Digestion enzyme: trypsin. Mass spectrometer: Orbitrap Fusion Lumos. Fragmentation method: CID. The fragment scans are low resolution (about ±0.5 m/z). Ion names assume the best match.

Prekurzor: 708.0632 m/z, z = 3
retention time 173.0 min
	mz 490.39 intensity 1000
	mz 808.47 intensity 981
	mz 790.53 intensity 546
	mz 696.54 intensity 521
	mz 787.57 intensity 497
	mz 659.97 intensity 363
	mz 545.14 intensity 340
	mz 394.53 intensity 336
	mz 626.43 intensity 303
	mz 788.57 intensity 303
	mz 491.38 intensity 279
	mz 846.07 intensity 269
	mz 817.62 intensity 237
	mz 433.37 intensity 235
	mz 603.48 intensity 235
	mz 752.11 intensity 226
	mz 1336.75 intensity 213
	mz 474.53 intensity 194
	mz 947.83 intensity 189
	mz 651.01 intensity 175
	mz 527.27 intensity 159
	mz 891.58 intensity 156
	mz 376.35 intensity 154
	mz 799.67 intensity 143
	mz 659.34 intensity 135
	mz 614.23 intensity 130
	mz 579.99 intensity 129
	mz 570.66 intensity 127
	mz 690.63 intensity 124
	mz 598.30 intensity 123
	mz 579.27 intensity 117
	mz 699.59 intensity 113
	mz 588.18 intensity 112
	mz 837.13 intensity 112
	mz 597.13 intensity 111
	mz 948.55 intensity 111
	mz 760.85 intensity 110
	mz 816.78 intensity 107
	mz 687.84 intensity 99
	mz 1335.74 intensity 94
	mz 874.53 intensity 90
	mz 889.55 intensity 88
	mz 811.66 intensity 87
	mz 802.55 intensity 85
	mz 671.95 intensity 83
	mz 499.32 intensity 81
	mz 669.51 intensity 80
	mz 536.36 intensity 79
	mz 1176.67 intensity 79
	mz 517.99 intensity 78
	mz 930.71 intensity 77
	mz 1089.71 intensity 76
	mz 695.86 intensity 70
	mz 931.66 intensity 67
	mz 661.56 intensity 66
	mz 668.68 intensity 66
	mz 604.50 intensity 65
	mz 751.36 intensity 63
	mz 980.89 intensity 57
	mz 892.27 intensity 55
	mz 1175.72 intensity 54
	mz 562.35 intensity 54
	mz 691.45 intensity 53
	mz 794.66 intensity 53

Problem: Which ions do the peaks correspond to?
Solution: 376.35 y1 +K(+229.16), 433.37 y2 +G, 490.39 y3 +G, 603.48 y4 +L, 690.63 y5 +S, 787.57 y6 +P, 394.53 y6^2, 474.53 y7^2 +C(+57.02), 517.99 y8^2 +S, 597.13 y10^2 +GT, 669.51 b4, 930.71 b6 +FN, 545.14 b8^2 +GT, 1175.72 b9 +S, 1335.74 b10 +C(+57.02), 668.68 b10^2, 751.36 b12-18^2, 491.38 y3 iso1, 604.50 y4 iso1, 691.45 y5 iso1, 788.57 y6 iso1

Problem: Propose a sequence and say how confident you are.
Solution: (+229.16)-IVNIFNGTSC(+57.02)PSLGGK(+229.16) (prob. 0.99)

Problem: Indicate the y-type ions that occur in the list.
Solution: y1, y2, y3, y4, y5, y6, y7, y8 and y10.

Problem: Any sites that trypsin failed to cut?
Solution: Zero.